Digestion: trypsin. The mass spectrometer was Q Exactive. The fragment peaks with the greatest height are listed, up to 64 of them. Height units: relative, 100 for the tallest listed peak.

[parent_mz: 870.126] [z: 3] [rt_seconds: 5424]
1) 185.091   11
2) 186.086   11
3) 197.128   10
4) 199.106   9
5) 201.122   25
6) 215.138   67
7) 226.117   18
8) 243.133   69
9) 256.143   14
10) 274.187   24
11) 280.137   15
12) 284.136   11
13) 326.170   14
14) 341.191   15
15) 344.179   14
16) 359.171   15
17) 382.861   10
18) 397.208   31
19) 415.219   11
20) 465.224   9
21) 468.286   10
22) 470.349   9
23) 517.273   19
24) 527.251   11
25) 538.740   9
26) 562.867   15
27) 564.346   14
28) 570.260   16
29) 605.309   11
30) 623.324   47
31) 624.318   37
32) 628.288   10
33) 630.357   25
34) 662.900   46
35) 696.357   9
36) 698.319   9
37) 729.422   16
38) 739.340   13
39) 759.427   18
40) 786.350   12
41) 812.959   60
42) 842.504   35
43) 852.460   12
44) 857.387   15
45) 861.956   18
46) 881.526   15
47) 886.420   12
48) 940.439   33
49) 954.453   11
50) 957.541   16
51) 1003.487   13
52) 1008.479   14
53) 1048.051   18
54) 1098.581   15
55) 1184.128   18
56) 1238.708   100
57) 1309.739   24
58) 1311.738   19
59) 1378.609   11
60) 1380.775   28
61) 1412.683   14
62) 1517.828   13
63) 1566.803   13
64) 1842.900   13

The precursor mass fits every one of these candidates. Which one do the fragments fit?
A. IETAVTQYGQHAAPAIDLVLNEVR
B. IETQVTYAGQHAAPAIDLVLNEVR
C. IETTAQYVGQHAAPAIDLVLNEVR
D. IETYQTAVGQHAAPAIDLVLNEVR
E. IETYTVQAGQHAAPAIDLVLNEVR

(A)

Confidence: almost certain, 99%
Peaks accounted for: int(GQ) at 186.086, int(VT) at 201.122, a2+ at 215.138, b2+ at 243.133, y2+ at 274.187, b3-H2O+ at 326.170, b3+ at 344.179, b4-H2O+ at 397.208, b4+ at 415.219, y4+ at 517.273, y5+ at 630.357, y6+ at 729.422, y14++ at 759.427, y7+ at 842.504, y8+ at 957.541, y19++ at 1048.051, y11+ at 1238.708, y12+ at 1309.739, y13+ at 1380.775, y14+ at 1517.828